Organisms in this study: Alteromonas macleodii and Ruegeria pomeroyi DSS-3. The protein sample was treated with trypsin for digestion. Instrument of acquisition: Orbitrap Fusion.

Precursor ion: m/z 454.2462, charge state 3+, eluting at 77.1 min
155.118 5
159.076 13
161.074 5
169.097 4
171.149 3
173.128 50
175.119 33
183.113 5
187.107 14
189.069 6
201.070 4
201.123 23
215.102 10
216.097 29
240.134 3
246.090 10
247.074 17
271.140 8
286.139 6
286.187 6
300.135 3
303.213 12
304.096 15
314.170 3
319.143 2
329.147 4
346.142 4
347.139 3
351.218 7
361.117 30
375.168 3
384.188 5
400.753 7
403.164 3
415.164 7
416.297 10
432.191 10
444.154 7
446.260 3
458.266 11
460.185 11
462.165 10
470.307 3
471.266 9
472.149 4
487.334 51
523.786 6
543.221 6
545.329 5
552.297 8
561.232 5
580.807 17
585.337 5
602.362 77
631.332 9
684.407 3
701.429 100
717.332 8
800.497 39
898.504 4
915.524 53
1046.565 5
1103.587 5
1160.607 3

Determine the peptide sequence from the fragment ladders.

The precursor appears at m/z 454.2462 with charge 3+; its neutral mass is 1359.717 Da.

y ions, from the C-terminus, starting at water plus a proton (19.018):
y1 175.119: +156.101 = R
y2 303.213: +128.094 = K
y3 416.297: +113.084 = L/I
y4 487.334: +71.037 = A
y5 602.362: +115.028 = D
y6 701.429: +99.067 = V
y7 800.497: +99.068 = V
y8 915.524: +115.027 = D
y9 1046.565: +131.041 = M
y10 1103.587: +57.022 = G
y11 1160.607: +57.020 = G
How far from the last y ion to MH+? 200.12 = a gap that could be L/I + S, or T + V

b ions, from the N-terminus, starting at a proton (1.007):
b2 201.123: +200.116 = a gap that could be L/I + S, or T + V
b? 561.232: +360.109 = a stretch that the mass alone does not identify

So far the sequence reads [200.116]GGMDVVDALKR, with masses in place of the unread parts. L is written for L/I.

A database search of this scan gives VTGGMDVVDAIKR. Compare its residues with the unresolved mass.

Gap 200.116 -> VT (200.116)
The peptide's calculated mass is 1359.718 Da.

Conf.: very strong, 99%
Fragment matches:
701.43 y(6)
602.36 y(5)
915.52 y(8)
487.33 y(4)
173.13 a(2)
800.50 y(7)
175.12 y(1)
361.12 GGMD internal
216.10 TGG internal
201.12 b(2)
580.81 y(11)++
247.07 MD internal
304.10 GMD internal
187.11 DV-CO internal
159.08 TG internal
303.21 y(2)
458.27 y(8)++
215.10 DV internal
246.09 GGM internal
416.30 y(3)
631.33 y(12)++
552.30 y(10)++
351.22 y(6)++
400.75 y(7)++
523.79 y(9)++
286.19 y(2)-NH3
286.14 VDA internal
543.22 b(6)-H2O
189.07 GM internal
1103.59 y(10)
1046.57 y(9)
585.34 y(5)-NH3
561.23 b(6)
161.07 GM-CO internal
183.11 b(2)-H2O
346.14 MDV internal
898.50 y(8)-NH3
684.41 y(6)-NH3
240.13 b(3)-H2O
347.14 TGGM internal
403.16 GMDV internal
470.31 y(4)-NH3
314.17 DVV internal
1160.61 y(11)